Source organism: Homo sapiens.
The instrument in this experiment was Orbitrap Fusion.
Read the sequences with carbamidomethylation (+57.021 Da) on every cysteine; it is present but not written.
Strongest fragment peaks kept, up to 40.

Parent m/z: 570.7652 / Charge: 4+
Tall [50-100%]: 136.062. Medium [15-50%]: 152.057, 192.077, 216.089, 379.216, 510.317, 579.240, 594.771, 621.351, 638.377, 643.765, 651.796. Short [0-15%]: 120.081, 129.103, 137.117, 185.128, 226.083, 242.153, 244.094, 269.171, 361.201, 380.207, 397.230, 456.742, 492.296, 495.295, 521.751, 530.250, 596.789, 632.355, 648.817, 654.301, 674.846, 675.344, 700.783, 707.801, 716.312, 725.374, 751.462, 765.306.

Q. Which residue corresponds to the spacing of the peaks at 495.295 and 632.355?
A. Delta = 137.060; match: histidine (H) (residue mass 137.059).

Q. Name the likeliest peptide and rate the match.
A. R(+10)VTQHES(ph)DNENEIQIQNK(+8)
Reliability: very strong, 98%

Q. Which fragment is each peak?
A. 137.117 is y(1)-H2O+; 269.171 is y(2)+; 379.216 is y(3)-H2O+; 380.207 is y(3)-NH3+; 397.230 is y(3)+; 495.295 is b(4)+; 510.317 is y(4)+; 530.250 is b(9)-H3PO4++; 579.240 is b(9)++; 594.771 is b(10)-H3PO4++; 621.351 is y(5)-NH3+; 632.355 is b(5)+; 638.377 is y(5)+; 643.765 is b(10)++; 651.796 is b(11)-H3PO4++; 700.783 is b(11)++; 716.312 is b(12)-H3PO4++; 751.462 is y(6)+; 765.306 is b(12)++

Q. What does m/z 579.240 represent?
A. m/z: 579.240 | Ion: b(9)++ | Description: the first 9 residues (RVTQHESDN), charge 2+

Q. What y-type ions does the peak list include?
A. y2, y3, y4, y5 and y6.

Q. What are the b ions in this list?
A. b4, b5, b9, b10, b11 and b12.